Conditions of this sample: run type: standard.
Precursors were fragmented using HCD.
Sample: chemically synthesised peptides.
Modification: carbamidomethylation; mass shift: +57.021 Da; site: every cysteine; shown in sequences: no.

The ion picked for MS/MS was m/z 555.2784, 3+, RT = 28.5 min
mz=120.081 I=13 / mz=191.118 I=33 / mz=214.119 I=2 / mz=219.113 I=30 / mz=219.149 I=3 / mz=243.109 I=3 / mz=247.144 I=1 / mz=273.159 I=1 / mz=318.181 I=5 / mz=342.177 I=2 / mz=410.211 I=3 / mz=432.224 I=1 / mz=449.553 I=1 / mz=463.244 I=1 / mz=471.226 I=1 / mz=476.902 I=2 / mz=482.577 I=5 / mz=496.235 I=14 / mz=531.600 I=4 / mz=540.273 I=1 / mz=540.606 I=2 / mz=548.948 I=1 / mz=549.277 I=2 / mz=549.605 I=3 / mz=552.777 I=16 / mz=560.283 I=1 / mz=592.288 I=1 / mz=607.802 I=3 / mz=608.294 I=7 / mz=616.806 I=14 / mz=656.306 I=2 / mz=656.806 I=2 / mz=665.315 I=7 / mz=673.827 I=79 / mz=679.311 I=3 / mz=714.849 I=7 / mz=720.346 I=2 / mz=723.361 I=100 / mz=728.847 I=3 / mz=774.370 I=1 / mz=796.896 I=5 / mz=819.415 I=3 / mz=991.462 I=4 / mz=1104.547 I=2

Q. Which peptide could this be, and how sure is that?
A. AFVNQLGDVQERCK, probability 0.99

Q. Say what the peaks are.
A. {"y3": 463.244, "y4": 592.288, "y5": 720.346, "y6": 819.415, "y6(2+)": 410.211, "y8": 991.462, "y8(2+)": 496.235, "y9": 1104.547, "y9(2+)": 552.777, "y10(2+)": 616.806, "y11(2+)": 673.827, "y11(3+)": 449.553, "y12(2+)": 723.361, "y12(3+)": 482.577, "y13(2+)": 796.896, "y13(3+)": 531.600, "b2": 219.113, "b3": 318.181, "b4": 432.224, "b5": 560.283, "y10-18(2+)": 607.802, "y10-17(2+)": 608.294, "y11-17(2+)": 665.315, "y12-17(2+)": 714.849, "a2": 191.118, "precursor-18(3+)": 549.277, "precursor-17(3+)": 549.605, "VN internal": 214.119, "FV-28 internal": 219.149, "NQ internal": 243.109, "FV internal": 247.144, "VNQ internal": 342.177, "imm(F)": 120.081}